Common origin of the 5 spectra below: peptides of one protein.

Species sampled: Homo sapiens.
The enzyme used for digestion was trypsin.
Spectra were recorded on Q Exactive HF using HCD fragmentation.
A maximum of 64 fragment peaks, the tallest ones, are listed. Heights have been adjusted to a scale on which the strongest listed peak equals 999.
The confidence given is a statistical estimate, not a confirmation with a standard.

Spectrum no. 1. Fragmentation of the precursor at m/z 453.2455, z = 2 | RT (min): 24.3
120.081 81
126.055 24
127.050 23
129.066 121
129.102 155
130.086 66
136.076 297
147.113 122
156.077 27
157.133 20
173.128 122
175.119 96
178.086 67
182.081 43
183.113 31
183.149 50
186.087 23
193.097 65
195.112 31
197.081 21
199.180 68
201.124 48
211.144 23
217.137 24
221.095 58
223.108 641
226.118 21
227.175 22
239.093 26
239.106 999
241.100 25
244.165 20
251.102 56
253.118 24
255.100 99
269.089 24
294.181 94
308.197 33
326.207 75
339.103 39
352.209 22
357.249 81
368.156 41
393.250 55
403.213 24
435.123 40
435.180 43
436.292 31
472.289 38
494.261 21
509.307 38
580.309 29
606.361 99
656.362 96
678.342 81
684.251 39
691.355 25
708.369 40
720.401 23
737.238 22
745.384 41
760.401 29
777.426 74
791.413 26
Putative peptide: GAGNGGVVFK
Estimated confidence: confident
Ions assigned: y1 at 147.11 | y2 at 294.18 | y3 at 393.25 | y6 at 606.36 | y7 at 720.40 | y8 at 777.43 | b2 at 129.07 | b3 at 186.09 | y1-H2O at 129.10 | y1-NH3 at 130.09 | y8-NH3 at 760.40 | Imm-F at 120.08

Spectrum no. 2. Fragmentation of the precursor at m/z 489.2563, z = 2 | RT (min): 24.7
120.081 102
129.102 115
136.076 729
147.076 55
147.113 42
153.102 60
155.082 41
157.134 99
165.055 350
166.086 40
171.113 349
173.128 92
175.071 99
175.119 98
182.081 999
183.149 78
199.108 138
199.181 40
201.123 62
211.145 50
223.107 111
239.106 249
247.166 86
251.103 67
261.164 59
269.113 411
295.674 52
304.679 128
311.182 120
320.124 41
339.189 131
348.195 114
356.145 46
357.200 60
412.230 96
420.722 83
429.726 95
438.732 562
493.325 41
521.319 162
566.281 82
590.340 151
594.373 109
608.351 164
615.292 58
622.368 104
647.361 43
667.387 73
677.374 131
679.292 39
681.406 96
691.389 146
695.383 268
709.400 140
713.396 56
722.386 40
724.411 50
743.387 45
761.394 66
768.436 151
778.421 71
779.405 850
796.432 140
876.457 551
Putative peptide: TPGRPLSSY
Estimated confidence: confident
Ions assigned: y1 at 182.08 | y2 at 269.11 | y3 at 356.15 | y5 at 566.28 | y6 at 722.39 | y7 at 779.41 | y8 at 876.46 | y8(2+) at 438.73 | b2 at 199.11 | b4 at 412.23 | b6 at 622.37 | b7 at 709.40 | b8 at 796.43 | y2-H2O at 251.10 | y7-H2O at 761.39 | y8-H2O(2+) at 429.73 | b7-H2O at 691.39 | b8-H2O at 778.42 | a2 at 171.11 | a6 at 594.37 | a7 at 681.41 | a8 at 768.44 | internal SS-CO at 147.08 | internal PG at 155.08 | internal LS-CO at 173.13 | internal SS at 175.07 | internal PL-CO at 183.15 | internal LS at 201.12 | internal PL at 211.15 | internal PGR at 311.18 | internal PGRPL at 521.32 | internal PGRPLS at 608.35 | Imm-Y at 136.08

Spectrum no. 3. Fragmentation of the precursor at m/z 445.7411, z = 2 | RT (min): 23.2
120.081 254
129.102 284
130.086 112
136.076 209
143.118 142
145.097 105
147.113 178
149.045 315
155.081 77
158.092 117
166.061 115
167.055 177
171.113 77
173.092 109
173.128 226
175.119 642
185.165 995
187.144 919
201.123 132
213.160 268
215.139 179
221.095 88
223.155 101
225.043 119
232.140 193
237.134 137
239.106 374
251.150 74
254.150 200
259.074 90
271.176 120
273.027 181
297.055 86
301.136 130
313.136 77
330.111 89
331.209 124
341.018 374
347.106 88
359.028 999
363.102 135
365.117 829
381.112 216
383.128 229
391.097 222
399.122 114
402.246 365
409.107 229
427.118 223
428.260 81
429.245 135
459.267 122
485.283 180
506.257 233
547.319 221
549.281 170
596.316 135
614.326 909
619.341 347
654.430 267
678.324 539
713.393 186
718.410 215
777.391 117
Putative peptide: LVEM(+15.99)AVGR
Estimated confidence: confident
Ions assigned: y1 at 175.12 | y2 at 232.14 | y3 at 331.21 | y4 at 402.25 | y5 at 549.28 | y6 at 678.32 | y7 at 777.39 | b2 at 213.16 | y1-NH3 at 158.09 | y5-CH4SO at 485.28 | y6-CH4SO at 614.33 | y7-CH4SO at 713.39 | a2 at 185.17

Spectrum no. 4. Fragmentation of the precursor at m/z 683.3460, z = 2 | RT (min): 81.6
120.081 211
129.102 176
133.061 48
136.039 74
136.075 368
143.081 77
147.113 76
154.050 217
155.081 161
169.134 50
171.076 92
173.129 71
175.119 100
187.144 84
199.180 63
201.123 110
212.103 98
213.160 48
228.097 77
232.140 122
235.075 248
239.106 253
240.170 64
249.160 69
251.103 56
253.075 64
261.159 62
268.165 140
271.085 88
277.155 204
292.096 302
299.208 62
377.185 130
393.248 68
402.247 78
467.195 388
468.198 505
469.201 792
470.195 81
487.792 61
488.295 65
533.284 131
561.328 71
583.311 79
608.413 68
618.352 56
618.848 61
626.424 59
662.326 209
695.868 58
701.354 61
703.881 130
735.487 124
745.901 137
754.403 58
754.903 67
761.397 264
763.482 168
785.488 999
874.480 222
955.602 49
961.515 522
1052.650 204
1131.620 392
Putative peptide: SM(+15.99)GLSLVEMAVGR
Estimated confidence: confident
Ions assigned: y1 at 175.12 | y2 at 232.14 | y4 at 402.25 | y5 at 533.28 | y6 at 662.33 | y7 at 761.40 | y8 at 874.48 | y9 at 961.52 | y11 at 1131.62 | b2 at 235.08 | b3 at 292.10 | b2-CH4SO at 171.08 | b3-CH4SO at 228.10

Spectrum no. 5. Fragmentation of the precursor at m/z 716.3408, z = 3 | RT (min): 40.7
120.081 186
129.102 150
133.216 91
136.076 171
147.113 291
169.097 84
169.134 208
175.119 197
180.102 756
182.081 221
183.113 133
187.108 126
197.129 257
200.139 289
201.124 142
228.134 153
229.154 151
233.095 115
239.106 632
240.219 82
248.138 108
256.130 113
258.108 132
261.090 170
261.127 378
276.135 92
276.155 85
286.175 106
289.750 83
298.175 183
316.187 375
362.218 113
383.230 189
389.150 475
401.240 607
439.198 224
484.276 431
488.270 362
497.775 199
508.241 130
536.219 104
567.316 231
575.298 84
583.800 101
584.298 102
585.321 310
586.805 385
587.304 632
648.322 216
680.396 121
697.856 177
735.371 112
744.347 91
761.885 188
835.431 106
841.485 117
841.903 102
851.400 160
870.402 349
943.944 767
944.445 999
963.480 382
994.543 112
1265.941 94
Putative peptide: LM(+15.99)FGC(+57.02)QVEGDAAETPPRPR
Estimated confidence: confident
Ions assigned: y1 at 175.12 | y6(2+) at 362.22 | y9 at 994.54 | y9(2+) at 497.78 | y11(2+) at 583.80 | y12(2+) at 648.32 | y13(2+) at 697.86 | y14(2+) at 761.89 | y15(2+) at 841.90 | y17(2+) at 943.94 | b2 at 261.13 | b2-CH4SO at 197.13 | internal DAA at 258.11 | Imm-F at 120.08 | y11(2+) 13C at 584.30 | y17(2+) 13C at 944.45

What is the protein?
Dual specificity mitogen-activated protein kinase kinase 1 (MAP2K1, Q02750).

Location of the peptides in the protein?
GAGNGGVVFK (75-84), SMGLSLVEMAVGR (248-260), LVEMAVGR (253-260), LMFGCQVEGDAAETPPRPR (273-291), TPGRPLSSY (292-300).

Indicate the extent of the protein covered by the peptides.
51 out of 393 residues (13%).